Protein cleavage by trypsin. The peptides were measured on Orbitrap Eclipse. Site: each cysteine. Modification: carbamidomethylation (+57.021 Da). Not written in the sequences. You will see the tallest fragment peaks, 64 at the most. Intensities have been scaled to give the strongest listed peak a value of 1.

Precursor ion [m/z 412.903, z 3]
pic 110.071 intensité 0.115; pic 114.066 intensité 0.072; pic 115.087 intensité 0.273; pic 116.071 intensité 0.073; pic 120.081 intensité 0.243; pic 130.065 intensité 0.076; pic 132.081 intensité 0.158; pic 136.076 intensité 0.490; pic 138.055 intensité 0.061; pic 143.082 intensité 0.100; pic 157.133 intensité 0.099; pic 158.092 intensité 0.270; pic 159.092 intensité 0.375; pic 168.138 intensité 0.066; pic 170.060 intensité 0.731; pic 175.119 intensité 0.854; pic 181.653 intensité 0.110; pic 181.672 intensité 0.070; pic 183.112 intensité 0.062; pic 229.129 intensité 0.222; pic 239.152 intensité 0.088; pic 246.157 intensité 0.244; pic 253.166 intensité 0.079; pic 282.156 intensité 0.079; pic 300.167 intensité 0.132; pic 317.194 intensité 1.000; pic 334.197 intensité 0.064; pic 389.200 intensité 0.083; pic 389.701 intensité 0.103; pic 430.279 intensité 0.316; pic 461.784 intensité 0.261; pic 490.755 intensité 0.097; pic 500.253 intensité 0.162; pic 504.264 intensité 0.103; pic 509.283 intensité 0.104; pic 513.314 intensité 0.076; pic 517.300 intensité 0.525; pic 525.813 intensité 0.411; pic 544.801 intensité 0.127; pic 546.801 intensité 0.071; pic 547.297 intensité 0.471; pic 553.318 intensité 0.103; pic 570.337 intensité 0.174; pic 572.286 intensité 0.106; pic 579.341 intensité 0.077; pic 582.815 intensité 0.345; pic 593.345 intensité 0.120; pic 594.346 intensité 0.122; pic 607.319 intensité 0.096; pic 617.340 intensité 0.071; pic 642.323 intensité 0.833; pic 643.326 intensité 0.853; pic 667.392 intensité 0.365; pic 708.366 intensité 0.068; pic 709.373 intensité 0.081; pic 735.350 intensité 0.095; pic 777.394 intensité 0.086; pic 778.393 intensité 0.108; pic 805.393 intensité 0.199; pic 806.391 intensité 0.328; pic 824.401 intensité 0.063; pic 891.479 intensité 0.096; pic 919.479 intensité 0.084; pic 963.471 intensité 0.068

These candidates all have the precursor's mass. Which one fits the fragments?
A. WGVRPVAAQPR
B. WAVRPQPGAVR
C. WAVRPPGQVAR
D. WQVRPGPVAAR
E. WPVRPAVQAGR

WQVRPGPVAAR, candidate D.

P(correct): 0.99
Peak identities:
mz,ion
317.194,y3
175.119,y1
517.300,y10-NH3^2+
525.813,y10^2+
159.092,imm(W)
667.392,y7
158.092,y1-NH3
461.784,y9^2+
246.157,y2
229.129,y2-NH3
570.337,y6
300.167,y3-NH3
513.314,y5
334.197,y7^2+
Likely interfering peptide: AAIRDDYLAAR, charge 3, m/z 412.22; its peaks: b2 143.082, y4 430.279, y5 593.345, b6 642.323, y6 708.366